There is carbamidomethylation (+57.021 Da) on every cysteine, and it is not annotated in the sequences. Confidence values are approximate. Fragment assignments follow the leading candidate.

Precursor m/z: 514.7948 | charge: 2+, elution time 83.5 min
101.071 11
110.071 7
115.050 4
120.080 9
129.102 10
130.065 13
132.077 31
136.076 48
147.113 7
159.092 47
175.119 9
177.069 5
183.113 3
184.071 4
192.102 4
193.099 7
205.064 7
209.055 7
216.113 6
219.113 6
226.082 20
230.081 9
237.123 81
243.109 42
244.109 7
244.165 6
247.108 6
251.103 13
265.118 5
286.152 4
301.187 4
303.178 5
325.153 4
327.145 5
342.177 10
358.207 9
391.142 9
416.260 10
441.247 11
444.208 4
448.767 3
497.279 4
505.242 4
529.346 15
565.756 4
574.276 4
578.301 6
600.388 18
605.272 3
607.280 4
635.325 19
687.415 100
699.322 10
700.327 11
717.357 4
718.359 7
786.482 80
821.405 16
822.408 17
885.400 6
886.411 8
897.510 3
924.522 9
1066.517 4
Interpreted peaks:
| m/z | ion |
|---|---|
| 175.119 | y1 +R |
| 303.178 | y2 +Q |
| 416.260 | y3 +I |
| 529.346 | y4 +L |
| 600.388 | y5 +A |
| 687.415 | y6 +S |
| 786.482 | y7 +V |
| 243.109 | b2 +NQ |
| 342.177 | b3 +V |
| 286.152 | y2-NH3 |
| 897.510 | y8-NH3 |
| 448.767 | y8-H2O++ |
| 226.082 | b2-NH3 |
| 325.153 | b3-NH3 |
| 101.071 | immonium Q |
Candidates, best first:
* NQVSALIQR - 99%
PTMs: none
Chemical formula: C43H77N15O14
Calculated monoisotopic mass: 1027.5774 Da
Mass error: -2.3 ppm
Intensity explained: 38%
Protein match: Cytochrome c oxidase subunit 2 (COX2, P00410)
Location: 205-213
Neutral mass: 1027.575 Da

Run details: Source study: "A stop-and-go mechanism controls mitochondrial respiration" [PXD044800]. Derived from Saccharomyces cerevisiae. Experimental condition: material: mitochondria. Proteins were proteolysed with trypsin. The mass spectrometer was Orbitrap Exploris 480.